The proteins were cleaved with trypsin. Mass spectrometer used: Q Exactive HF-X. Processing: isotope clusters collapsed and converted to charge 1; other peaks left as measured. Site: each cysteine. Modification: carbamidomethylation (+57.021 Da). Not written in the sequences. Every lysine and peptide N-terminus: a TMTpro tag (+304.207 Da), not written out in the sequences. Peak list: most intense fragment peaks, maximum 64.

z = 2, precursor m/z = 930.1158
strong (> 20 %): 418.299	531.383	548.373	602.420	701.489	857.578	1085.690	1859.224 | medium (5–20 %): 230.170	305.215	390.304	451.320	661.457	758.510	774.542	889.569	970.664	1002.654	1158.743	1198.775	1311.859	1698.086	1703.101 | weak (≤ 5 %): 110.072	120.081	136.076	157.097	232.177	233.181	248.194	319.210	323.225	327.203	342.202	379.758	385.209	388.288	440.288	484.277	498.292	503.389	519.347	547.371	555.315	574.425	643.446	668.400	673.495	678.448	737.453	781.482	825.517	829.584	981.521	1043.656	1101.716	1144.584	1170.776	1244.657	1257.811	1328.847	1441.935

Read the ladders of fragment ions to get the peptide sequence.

The precursor at m/z 930.1158 with charge 2+ has a neutral mass of 1858.217 Da.

Reading the y ions from the C-terminus, with water plus a proton (19.018) as the start:
y1 451.320: +432.302 = K(+304.21)
y2 548.373: +97.053 = P
y3 661.457: +113.084 = L/I
y4 774.542: +113.085 = L/I
y5 889.569: +115.027 = D
y6 1002.654: +113.085 = L/I
y7 1101.716: +99.062 = V
y8 1158.743: +57.027 = G
y9 1257.811: +99.068 = V
y10 1328.847: +71.036 = A
y11 1441.935: +113.088 = L/I
Taking the last y ion from MH+ leaves 417.29 = L/I with the terminal +304.21

b series, N-terminal residue first, counted from a proton (1.007):
b1 418.299: +417.292 = L/I with the terminal +304.21
b2 531.383: +113.084 = L/I
b3 602.420: +71.037 = A
b4 701.489: +99.069 = V
b5 758.510: +57.021 = G
b6 857.578: +99.068 = V
b7 970.664: +113.086 = L/I
b8 1085.690: +115.026 = D
b9 1198.775: +113.085 = L/I
b10 1311.859: +113.084 = L/I
MH+ - H2O - last b ion: 529.35 = tentatively K(+304.21) + P, order unknown

With a calculated mass of 1858.215 Da, IIAVGVIDILPK is the matched peptide. The ladders do not distinguish L from I.

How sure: 99%
Assigned peaks: int. VG 157.097 | intact tag 305.215 | int. AVGV 327.203 | int. IDI 342.202 | int. GVID 385.209 | a1 390.304 | b1 418.299 | y1 451.320 | a2 503.389 | b2 531.383 | y2 548.373 | a3 574.425 | b3 602.420 | y3-18 643.446 | y3 661.457 | a4 673.495 | b4 701.489 | b5 758.510 | y4 774.542 | a6 829.584 | b6 857.578 | y5 889.569 | b7 970.664 | y6 1002.654 | b8 1085.690 | y7 1101.716 | y8 1158.743 | a9 1170.776 | b9 1198.775 | y9 1257.811 | b10 1311.859 | y10 1328.847 | y11 1441.935 | p 1859.224